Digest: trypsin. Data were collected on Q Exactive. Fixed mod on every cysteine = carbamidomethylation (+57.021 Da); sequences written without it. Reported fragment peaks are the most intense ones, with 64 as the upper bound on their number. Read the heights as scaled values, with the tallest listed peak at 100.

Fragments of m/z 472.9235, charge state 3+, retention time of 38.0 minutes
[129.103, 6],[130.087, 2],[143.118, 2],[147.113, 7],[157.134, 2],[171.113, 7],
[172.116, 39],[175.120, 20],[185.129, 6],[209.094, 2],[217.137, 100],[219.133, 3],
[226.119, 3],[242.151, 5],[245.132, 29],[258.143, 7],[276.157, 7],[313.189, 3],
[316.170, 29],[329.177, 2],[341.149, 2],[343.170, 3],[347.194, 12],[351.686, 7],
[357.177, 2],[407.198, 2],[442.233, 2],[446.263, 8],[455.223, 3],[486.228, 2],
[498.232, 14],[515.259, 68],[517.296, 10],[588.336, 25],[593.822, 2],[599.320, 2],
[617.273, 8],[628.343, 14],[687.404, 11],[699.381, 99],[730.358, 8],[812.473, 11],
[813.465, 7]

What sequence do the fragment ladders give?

In neutral form, the 3+ precursor at m/z 472.9235 has a mass of 1415.749 Da.

In the y series, reading runs from the C-terminus and begins at water plus a proton (19.018):
y1 147.113: +128.095 = K
y2 276.157: +129.044 = E
y3 347.194: +71.037 = A
y4 446.263: +99.069 = V
y5 517.296: +71.033 = A
y6 588.336: +71.040 = A
y7 687.404: +99.068 = V
Spacing between the final y ion and MH+: 729.35 = an open gap

b-ion series, N-terminus onward, starting at 1.007 (a proton):
b 617.273: +616.266 = an open gap
b 730.358: +113.085 = L/I

Combined: [616.266]LVAAVAEK. These steps give only the mass of each gap. L = Leu or Ile.

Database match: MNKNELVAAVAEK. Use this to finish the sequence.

616.266 Da is MNKNE, whose residues add up to 616.264.
Its calculated mass is 1415.744 Da, and the precursor gives 1415.749.

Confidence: secure
Fragment ions: y1-18 = 129.103, y1-17 = 130.087, y1 = 147.113, y2-18 = 258.143, y2 = 276.157, y3-18 = 329.177, y3 = 347.194, y4 = 446.263, y5 = 517.296, y6 = 588.336, b5 = 617.273, y7 = 687.404, b6 = 730.358
Another precursor seems to contribute: MIALPQDR (2+, m/z 472.26): y1 = 175.120, b2 = 245.132, b3 = 316.170, y4 = 515.259, y5 = 628.343, y6 = 699.381